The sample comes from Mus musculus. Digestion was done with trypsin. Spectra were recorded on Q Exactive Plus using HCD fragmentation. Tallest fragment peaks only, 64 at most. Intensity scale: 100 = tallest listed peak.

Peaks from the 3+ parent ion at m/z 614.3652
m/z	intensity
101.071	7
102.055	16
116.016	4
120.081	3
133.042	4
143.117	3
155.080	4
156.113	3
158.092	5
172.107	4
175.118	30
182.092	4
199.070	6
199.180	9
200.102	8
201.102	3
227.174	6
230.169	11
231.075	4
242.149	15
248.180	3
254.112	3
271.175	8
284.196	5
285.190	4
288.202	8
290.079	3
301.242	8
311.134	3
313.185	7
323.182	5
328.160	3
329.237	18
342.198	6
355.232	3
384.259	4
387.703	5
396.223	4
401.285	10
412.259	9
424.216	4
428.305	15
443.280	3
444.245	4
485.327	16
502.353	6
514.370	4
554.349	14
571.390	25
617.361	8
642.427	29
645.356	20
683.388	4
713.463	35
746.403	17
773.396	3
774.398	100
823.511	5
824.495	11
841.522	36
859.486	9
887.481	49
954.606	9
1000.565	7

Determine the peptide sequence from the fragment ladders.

In neutral form, the 3+ precursor at m/z 614.3652 has a mass of 1840.074 Da.

y series, read from the C-terminus, beginning at water plus a proton (19.018):
y1 175.118: +156.100 = R
y2 288.202: +113.084 = L/I
y3 401.285: +113.083 = L/I
y4 514.370: +113.085 = L/I
y5 571.390: +57.020 = G
y6 642.427: +71.037 = A
y7 713.463: +71.036 = A
y8 841.522: +128.059 = Q
y9 954.606: +113.084 = L/I
From the end of the y ladder to the whole peptide (MH+): 886.48 = residues not identified by this step

Start at 1.007 (a proton) and follow the b series from the N-terminus:
b1 329.237: +328.230 = V with the terminal +229.16
b2 428.305: +99.068 = V
b3 485.327: +57.022 = G
b4 645.356: +160.029 = C(+57.02)
b5 774.398: +129.042 = E
b6 887.481: +113.083 = L/I
b7 1000.565: +113.084 = L/I

The spectrum is assigned to (+229.16)-VVGC(+57.02)ELIQAAGILLR, calculated mass 1840.081 Da. The ladders do not distinguish L from I.

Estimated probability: 0.99
Fragment annotation: 774.398 [b5+], 887.481 [b6+], 841.522 [y8+], 713.463 [y7+], 175.118 [y1+], 642.427 [y6+], 571.390 [y5+], 645.356 [b4+], 329.237 [b1+], 746.403 [a5+], 485.327 [b3+], 102.055 [imm. E], 428.305 [b2+], 242.149 [int(IQ)], 230.169 [tag ion], 824.495 [y8-NH3+], 401.285 [y3+], 954.606 [y9+], 859.486 [a6+], 199.180 [int(LI-CO)], 271.175 [y2-NH3+], 301.242 [a1+], 200.102 [int(QA)], 288.202 [y2+], 617.361 [a4+], 1000.565 [b7+], 313.185 [int(IQA)], 101.071 [imm. Q], 227.174 [int(LI)], 158.092 [y1-NH3+], 284.196 [int(GIL)], 384.259 [y3-NH3+], 514.370 [y4+], 133.042 [imm. C(cam)], 172.107 [int(QA-CO)], 355.232 [int(LIQ)], 328.160 [int(QAAG)], 290.079 [int(C(+57.02)E)]